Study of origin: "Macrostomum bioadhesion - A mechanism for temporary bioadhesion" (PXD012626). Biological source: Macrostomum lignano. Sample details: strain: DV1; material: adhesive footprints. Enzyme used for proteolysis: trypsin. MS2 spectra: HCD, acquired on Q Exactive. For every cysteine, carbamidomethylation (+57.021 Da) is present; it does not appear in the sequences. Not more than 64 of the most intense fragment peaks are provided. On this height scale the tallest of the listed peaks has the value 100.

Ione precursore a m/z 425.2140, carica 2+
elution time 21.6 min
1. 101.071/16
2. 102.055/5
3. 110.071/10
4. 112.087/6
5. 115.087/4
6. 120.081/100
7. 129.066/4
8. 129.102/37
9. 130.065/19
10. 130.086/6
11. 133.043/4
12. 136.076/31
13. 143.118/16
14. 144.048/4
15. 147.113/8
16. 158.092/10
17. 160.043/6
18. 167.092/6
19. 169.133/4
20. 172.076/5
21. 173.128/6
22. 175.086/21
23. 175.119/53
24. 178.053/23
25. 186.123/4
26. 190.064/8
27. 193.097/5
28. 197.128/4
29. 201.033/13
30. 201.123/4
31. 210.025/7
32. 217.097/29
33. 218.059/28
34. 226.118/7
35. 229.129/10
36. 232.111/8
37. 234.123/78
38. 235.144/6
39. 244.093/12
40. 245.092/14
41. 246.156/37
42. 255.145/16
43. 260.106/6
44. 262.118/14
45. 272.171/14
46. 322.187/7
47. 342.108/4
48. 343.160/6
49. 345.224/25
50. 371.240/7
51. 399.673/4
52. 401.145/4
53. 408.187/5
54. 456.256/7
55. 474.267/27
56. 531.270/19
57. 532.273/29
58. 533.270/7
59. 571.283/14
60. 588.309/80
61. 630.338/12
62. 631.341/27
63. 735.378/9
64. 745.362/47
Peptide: NFNEVAR - 99%
Mods: none | Elemental formula: C36H56N12O12 | Calculated mass: 848.4141 Da | Error: -0.7 ppm | Cleavages seen: 6 of 6 | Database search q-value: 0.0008 | Observed mass: 848.413 Da
Explained peaks:
  102.055 immonium E
  112.087 immonium R-NH3
  120.081 immonium F
  158.092 y_1-NH3
  175.119 y_1
  229.129 y_2-NH3
  234.123 a_2
  244.093 int. NE
  245.092 b_2-NH3
  246.156 y_2
  262.118 b_2
  343.160 int. NEV
  345.224 y_3
  456.256 y_4-H2O
  474.267 y_4
  571.283 y_5-NH3
  588.309 y_5
  735.378 y_6